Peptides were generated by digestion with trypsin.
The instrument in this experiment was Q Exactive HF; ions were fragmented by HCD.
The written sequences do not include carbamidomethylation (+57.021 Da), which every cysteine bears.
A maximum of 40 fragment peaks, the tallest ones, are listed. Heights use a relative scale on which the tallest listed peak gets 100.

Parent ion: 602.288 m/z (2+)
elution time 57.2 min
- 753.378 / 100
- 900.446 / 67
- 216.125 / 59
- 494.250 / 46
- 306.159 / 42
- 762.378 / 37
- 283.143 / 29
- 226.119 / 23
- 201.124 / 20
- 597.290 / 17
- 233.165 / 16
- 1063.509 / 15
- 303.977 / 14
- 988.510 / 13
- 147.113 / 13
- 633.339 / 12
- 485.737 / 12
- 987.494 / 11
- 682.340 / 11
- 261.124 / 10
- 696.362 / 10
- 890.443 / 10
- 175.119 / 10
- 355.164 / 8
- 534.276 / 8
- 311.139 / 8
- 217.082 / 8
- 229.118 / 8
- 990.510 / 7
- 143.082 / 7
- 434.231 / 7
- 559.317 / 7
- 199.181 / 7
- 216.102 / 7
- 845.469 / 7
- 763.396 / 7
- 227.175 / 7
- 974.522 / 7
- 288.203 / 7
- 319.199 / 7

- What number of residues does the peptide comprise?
  Peptide length = 10 residues.

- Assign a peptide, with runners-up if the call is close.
  TDPQEVLDMR, probability 0.99

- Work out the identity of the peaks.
  175.119 [y1+] | 217.082 [b2+] | 306.159 [y2+] | 355.164 [internal-PQE] | 485.737 [y8-NH3++] | 494.250 [y8++] | 534.276 [y4+] | 633.339 [y5+] | 682.340 [internal-PQEVLD] | 762.378 [y6+] | 890.443 [y7+] | 987.494 [y8+]

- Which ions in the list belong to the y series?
  y1, y2, y4, y5, y6, y7 and y8.